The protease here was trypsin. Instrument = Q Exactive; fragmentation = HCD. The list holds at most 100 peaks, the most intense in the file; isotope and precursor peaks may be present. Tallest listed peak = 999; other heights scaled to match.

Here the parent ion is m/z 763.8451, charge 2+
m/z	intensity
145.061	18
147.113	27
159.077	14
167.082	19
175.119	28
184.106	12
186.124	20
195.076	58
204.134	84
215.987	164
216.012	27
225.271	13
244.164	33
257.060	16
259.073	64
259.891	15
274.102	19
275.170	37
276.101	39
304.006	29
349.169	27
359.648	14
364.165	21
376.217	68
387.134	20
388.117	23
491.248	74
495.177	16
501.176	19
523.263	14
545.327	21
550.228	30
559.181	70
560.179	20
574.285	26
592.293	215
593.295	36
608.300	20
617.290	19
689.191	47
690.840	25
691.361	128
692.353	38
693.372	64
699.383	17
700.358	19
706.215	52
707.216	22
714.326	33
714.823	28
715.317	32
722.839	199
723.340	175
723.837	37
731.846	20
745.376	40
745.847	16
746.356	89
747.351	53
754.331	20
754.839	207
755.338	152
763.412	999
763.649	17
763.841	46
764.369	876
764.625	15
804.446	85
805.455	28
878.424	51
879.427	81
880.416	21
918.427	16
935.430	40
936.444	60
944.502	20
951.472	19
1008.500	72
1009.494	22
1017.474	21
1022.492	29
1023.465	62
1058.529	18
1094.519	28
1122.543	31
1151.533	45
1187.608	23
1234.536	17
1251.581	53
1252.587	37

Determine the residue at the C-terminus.
K, that is, lysine.

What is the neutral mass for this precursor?
In daltons, 1525.676, from (m/z − 1.00728) × 2.

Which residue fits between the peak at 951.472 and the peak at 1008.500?
Gap of 57.028 observed, consistent with residue mass 57.021 for glycine (G).

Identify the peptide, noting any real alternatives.
QM(+15.99)ENGM(+15.99)LVTDTAGK
ID confidence: confident

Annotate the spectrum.
- y1, 147.113
- y2-H2O, 186.124
- y2, 204.134
- b2-NH3, 259.073
- y3, 275.170
- b2, 276.101
- y4, 376.217
- b3-H2O, 387.134
- b3-NH3, 388.117
- y5, 491.248
- b4-H2O, 501.176
- b5-NH3, 559.181
- b5-NH3 iso1, 560.179
- y6-H2O, 574.285
- y6, 592.293
- y6 iso1, 593.295
- y12-H2O 2+, 617.290
- y7, 691.361
- b6-NH3, 706.215
- b6-NH3 iso1, 707.216
- parent-CH4SO 2+, 731.846
- parent-H2O 2+, 754.839
- parent-H2O 2+ iso1, 755.338
- parent 2+, 763.841
- y8, 804.446
- y8 iso1, 805.455
- y10-CH4SO, 944.502
- y9, 951.472
- y10, 1008.500
- y10 iso1, 1009.494
- y11, 1122.543
- y12, 1251.581
- y12 iso1, 1252.587

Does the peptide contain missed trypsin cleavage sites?
None present.

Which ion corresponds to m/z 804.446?
For m/z 804.446, the assignment is y8: the last 8 residues (LVTDTAGK), charge 1+.